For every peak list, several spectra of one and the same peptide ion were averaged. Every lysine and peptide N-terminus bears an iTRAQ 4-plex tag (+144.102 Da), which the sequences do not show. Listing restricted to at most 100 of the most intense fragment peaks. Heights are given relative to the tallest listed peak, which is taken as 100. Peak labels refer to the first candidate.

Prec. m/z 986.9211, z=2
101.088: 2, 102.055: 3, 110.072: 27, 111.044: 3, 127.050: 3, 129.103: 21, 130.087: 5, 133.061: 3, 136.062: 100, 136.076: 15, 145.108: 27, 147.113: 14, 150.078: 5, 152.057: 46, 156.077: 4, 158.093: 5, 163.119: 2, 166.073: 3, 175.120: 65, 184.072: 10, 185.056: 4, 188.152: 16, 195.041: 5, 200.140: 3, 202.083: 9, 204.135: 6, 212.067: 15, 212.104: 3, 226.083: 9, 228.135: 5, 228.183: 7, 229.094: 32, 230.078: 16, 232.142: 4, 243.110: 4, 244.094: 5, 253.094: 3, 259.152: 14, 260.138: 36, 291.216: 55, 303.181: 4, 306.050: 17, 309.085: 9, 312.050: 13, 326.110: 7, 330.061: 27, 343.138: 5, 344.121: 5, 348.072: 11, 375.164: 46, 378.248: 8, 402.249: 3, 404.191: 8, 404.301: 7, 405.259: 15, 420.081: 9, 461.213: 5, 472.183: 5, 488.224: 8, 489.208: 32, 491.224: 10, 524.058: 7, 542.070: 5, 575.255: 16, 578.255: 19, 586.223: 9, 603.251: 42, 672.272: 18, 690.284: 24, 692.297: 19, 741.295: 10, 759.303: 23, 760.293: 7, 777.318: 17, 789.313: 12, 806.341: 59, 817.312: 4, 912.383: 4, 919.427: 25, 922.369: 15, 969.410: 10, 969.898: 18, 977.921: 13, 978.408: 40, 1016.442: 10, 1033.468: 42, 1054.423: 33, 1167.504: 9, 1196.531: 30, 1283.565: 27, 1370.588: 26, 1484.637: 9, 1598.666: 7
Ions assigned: 175.120 [y1], 404.191 [y3], 491.224 [y4], 578.255 [y5], 692.297 [y6], 806.341 [y7], 919.427 [y8], 1033.468 [y9], 1196.531 [y10], 1283.565 [y11], 1370.588 [y12], 1484.637 [y13], 260.138 [b1], 375.164 [b2], 489.208 [b3], 603.251 [b4], 690.284 [b5], 777.318 [b6], 1054.423 [b8], 1167.504 [b9], 158.093 [y1-NH3], 789.313 [y7-NH3], 1016.442 [y9-NH3], 472.183 [b3-NH3], 586.223 [b4-NH3], 672.272 [b5-H2O], 759.303 [b6-H2O], 760.293 [b6-NH3], 922.369 [b7-H2O], 232.142 [a1], 461.213 [a3], 575.255 [a4], 977.921 [precursor-H2O++], 978.408 [precursor-NH3++], 184.072 [int NS-H2O], 200.140 [int NI-CO], 202.083 [int NS], 228.135 [int NI], 229.094 [int NN], 230.078 [int DN], 344.121 [int DNN], 136.076 [Imm-Y], 145.108 [tag ion]
Top candidate: DDNNSSYNINNSSNDR [99%]
Monoisotopic mass: 1971.8276 Da
Explained intensity: 60%
Cleavages seen: 14 of 15
Order taken from the database: N14-D15

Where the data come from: Taxon: Plasmodium falciparum. Fragmentation: HCD.